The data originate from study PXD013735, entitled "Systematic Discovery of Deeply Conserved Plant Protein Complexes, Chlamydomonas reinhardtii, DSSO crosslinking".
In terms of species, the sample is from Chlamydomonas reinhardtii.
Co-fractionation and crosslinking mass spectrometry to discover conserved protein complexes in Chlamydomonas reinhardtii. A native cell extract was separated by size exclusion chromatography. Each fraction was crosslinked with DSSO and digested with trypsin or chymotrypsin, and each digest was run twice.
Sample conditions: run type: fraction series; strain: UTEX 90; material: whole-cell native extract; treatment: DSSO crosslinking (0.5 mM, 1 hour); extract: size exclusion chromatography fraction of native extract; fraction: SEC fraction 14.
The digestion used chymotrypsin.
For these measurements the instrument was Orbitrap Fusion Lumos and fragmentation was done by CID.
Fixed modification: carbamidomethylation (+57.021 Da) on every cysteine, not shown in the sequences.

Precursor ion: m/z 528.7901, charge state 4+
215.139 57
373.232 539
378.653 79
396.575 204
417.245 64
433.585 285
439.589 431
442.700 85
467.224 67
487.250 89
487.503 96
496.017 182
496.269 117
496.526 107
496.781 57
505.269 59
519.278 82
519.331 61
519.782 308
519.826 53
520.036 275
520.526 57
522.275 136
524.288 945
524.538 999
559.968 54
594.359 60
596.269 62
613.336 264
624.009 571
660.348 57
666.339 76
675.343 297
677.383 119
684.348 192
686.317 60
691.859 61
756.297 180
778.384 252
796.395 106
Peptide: ELPRGAGDEGKKESKIERL
Conf.: 90%
Lower-ranked matches: -
PTMs: none; Formula: C89H154N28O31; Calculated monoisotopic mass: 2111.1335 Da; Mass error: -1.0 ppm; Share of listed intensity explained: 62%; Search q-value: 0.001; Source protein: DEK-C domain-containing protein (CHLRE_12g513150v5, A8JH97); Protein positions: 159-177; Order taken from the database: P3-D8, G10-E13, S14-I16, E17-L19
Fragment ions:
215.139,a2
373.232,y6++
396.575,y10+++
417.245,y3
439.589,y11+++
496.526,y18++++
496.781,y18++++ isotope
524.288,parent-H2O++++
524.538,parent-NH3++++
594.359,y10++
624.009,y17+++
675.343,b13-H2O++
684.348,b13++
778.384,b8-H2O
796.395,b8